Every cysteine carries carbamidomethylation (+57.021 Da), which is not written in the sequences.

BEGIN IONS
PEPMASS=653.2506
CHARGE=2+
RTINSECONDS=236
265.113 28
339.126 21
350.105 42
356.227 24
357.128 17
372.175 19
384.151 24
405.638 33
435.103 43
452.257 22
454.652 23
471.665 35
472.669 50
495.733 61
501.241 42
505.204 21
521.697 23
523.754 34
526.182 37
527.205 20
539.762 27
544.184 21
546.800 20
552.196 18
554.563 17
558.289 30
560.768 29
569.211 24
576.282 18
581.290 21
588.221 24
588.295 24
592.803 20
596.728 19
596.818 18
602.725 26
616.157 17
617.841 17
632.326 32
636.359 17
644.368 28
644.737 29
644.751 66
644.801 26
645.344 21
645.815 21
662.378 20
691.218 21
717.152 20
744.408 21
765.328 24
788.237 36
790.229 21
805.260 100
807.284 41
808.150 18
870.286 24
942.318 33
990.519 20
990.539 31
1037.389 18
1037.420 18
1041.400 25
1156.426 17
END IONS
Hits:
* TYVHTCCNHN	0.98
Modified residues: only the fixed ones; Theoretical neutral mass: 1304.5026 Da; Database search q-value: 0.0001
Assignments:
y3: 384.151
y4: 544.184
y6: 805.260
y7: 942.318
y7²⁺: 471.665
y8: 1041.400
y9²⁺: 602.725
b2: 265.113
b4: 501.241
y6-NH3: 788.237
b9-NH3: 1156.426
p-NH3²⁺: 644.751
internal-CCN: 435.103

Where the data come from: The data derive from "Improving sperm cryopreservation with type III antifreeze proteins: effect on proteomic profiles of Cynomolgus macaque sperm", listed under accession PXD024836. Proteolytic enzyme: trypsin. Recorded on timsTOF Pro.